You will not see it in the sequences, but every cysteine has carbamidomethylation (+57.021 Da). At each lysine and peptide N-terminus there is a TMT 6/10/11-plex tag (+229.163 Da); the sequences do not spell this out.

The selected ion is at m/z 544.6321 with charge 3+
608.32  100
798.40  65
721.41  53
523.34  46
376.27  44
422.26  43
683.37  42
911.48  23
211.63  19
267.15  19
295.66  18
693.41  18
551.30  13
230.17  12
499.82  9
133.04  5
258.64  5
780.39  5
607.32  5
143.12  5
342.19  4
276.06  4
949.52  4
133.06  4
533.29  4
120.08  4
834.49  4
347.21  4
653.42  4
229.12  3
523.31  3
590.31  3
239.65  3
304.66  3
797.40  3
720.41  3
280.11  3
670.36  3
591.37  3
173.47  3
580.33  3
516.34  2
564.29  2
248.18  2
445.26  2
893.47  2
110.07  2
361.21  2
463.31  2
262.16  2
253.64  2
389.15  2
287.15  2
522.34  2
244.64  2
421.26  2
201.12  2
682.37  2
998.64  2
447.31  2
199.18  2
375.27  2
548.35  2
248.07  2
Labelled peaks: none
Top hit: no confident match

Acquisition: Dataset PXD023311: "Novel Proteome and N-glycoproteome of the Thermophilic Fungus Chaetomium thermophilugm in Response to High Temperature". The sample analysed here came from Thermochaetoides thermophila. Sample details: strain: CGMCC 3.17990; material: mycelium; medium: CCM medium; time: 3 days growth; temperature: 30, 50 and 55 °C mixed in one TMT set; fraction: 17. Enzyme: trypsin. Mass spectrometer Q Exactive Plus, fragmentation HCD.